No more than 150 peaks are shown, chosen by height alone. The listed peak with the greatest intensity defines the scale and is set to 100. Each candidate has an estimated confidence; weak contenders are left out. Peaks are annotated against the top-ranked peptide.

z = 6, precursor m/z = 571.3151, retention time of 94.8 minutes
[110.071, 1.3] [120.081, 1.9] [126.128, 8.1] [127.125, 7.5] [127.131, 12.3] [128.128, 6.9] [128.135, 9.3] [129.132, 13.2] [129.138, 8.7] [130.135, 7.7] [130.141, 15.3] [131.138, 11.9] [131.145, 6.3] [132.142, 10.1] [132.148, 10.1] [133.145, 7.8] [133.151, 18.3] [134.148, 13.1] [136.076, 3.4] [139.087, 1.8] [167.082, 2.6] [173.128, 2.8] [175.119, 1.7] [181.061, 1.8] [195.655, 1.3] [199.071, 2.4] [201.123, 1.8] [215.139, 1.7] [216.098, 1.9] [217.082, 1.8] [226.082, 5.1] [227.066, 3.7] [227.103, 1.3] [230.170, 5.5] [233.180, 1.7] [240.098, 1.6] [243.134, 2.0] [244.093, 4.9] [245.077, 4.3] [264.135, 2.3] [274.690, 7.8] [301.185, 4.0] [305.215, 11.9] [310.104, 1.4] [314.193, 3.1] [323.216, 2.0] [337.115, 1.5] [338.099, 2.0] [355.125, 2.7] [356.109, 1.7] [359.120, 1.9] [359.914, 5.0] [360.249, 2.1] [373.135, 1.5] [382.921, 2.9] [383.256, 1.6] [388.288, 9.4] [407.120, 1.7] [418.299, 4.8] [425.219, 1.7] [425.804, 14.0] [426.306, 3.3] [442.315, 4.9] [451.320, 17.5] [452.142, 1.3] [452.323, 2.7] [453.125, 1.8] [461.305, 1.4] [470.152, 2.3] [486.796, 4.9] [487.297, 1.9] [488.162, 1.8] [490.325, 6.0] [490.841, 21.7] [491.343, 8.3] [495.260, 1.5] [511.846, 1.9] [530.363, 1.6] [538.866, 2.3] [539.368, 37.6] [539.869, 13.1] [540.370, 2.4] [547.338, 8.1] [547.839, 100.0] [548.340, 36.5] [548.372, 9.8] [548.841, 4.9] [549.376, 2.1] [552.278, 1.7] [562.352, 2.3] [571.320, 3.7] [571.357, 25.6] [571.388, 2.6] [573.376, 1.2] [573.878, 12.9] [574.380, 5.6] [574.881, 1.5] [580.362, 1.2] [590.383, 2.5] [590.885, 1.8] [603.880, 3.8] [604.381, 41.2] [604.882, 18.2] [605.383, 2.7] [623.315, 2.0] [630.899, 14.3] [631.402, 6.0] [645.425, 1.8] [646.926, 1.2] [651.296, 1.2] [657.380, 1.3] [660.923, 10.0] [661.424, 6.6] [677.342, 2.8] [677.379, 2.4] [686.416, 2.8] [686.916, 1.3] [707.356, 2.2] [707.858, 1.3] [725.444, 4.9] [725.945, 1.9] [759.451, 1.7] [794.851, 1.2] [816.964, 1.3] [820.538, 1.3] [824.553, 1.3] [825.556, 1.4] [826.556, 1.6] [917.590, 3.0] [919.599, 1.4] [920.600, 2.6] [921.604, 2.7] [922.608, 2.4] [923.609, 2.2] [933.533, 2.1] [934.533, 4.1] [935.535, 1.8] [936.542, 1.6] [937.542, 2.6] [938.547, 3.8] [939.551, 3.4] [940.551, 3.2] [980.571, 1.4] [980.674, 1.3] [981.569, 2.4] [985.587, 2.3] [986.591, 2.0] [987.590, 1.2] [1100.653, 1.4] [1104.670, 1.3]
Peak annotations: y1 +K[+304.2071] (451.320); y2^2+ +K[+304.2071] (442.315); y3 +P (980.674); y3^2+ (490.841); y4^2+ +P (539.368); y4^3+ (359.914); b1 +[+304.2071]-L (418.299); b2^2+ +K[+304.2071] (425.804); b3^2+ +E (490.325); b4^2+ +D (547.839); b5^2+ +I (604.381); b6^2+ +L (660.923); b7^2+ +E (725.444); y5-98^2+ (573.878); y6-98^2+ (630.899); y8-98^2+ (759.451); y9-98^2+ (816.964); parent^6+ (571.320); int LE-28 (215.139); int EN-28 (216.098); int ED-28 (217.082); int EN-18 (226.082); int ED-18 (227.066); int LE (243.134); int EN (244.093); int ED (245.077); int ENE-18 (355.125); int NED (359.120); int ENE (373.135); int ENED (488.162); int PK[+304.2071] (530.363); int K[+304.2071]E (562.352); int K[+304.2071]ED (677.379); tag ion (305.215); reporter ion (126.128); reporter ion (127.125); reporter ion (127.131); reporter ion (128.128); reporter ion (128.135); reporter ion (129.132); reporter ion (129.138); reporter ion (130.135); reporter ion (130.141); reporter ion (131.138); reporter ion (131.145); reporter ion (132.142); reporter ion (132.148); reporter ion (133.145); reporter ion (133.151); reporter ion (134.148); y4^3+ 13C (360.249); b2^2+ 13C (426.306); y1 13C (452.323); y3^2+ 13C (491.343); y4^2+ 13C (539.869); y4^2+ 13C2 (540.370); b4^2+ 13C (548.340); b4^2+ 13C2 (548.841); y5-98^2+ 13C (574.380); y5-98^2+ 13C2 (574.881); b5^2+ 13C (604.882); b5^2+ 13C2 (605.383); y6-98^2+ 13C (631.402); b6^2+ 13C (661.424); b7^2+ 13C (725.945)
Top hit: [+304.2071]-LK[+304.2071]EDILENEDEQNS[+79.9663]PPK[+304.2071]K[+304.2071] - confident, 99%
Calculated mass: 3421.8488 Da; Bonds covered: 11 of 17; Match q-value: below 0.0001; Protein match: Sister chromatid cohesion protein PDS5 homolog B (PDS5B, Q9NTI5); Protein's organism: Homo sapiens; Measured neutral mass: 3421.847 Da

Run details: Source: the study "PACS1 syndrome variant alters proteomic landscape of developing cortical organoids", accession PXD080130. Biological source: Homo sapiens. The sample: material: cortical organoids. Peptides were generated by digestion with trypsin. Peptides were fragmented with HCD and the spectra were recorded on Orbitrap Fusion Lumos.